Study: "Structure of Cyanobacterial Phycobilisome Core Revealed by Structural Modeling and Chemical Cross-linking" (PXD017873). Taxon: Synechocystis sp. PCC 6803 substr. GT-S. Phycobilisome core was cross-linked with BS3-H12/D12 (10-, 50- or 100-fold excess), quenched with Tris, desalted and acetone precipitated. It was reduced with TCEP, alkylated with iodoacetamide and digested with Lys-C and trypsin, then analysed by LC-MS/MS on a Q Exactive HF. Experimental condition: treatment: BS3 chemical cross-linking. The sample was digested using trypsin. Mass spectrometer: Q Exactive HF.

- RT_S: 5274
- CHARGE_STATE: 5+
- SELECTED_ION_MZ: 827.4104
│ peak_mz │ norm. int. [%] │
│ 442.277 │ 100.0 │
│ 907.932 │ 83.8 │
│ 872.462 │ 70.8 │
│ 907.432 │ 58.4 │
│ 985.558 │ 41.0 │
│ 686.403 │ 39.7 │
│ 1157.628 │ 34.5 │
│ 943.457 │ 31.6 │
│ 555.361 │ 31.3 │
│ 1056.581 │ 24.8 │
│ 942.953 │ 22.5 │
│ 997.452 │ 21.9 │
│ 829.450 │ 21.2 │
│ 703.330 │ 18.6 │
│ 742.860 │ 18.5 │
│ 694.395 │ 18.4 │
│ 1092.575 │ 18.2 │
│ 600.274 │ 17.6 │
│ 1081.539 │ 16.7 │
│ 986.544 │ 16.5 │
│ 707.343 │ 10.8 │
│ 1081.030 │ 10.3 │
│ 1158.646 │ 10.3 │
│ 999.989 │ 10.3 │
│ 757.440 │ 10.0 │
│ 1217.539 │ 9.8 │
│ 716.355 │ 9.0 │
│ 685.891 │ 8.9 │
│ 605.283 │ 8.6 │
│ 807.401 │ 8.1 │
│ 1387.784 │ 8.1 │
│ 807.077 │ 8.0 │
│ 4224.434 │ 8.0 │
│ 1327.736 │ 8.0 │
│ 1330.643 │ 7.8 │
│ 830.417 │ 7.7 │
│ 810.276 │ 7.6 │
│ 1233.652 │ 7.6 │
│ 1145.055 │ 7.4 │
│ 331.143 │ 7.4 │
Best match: GAMAYTIVVAANANDPATLQYLAPYTGATLAEHFMYQGK (confidence 0.60)
Fragment matches:
y16^2+ M+1 907.932
y16^2+ 907.432
y17^2+ M+1 943.457
y17^2+ 942.953
y19^2+ M+1 1081.539
y19^2+ 1081.030
y16^3+ 605.283
b8 807.401
b14-NH3 1330.643
b13 1233.652
y20^2+ 1145.055
b4 331.143